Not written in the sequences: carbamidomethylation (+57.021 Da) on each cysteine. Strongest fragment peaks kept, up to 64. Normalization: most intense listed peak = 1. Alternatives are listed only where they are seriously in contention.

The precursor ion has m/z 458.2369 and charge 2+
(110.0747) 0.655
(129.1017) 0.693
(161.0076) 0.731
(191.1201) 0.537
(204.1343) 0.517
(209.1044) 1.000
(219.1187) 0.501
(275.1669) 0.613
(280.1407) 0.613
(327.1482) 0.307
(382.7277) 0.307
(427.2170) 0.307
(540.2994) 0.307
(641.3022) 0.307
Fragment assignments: 204.1343 is y2 +GK | 275.1669 is y3 +A | 209.1044 is b2 +HA | 280.1407 is b3 +A | 427.2170 is b4 +F | 641.3022 is b6 +VD | 129.1017 is y1-H2O
Proposed sequence: HAAFVDAGK, probability 0.99
Chemical formula: C41H62N12O12
Monoisotopic mass: 914.4610 Da
Error: -1.9 ppm
Backbone bonds with an ion: 5 of 8
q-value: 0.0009
Cleavage: one end was not made by the enzyme
Order taken from the database: H1-A2, V5-D6, G8-K9

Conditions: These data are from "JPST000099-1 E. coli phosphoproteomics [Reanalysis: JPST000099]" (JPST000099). Species: Escherichia coli. Recorded for this sample: extract: phosphopeptide enrichment. Digestion was done with trypsin. Note that the instrument was TripleTOF 5600.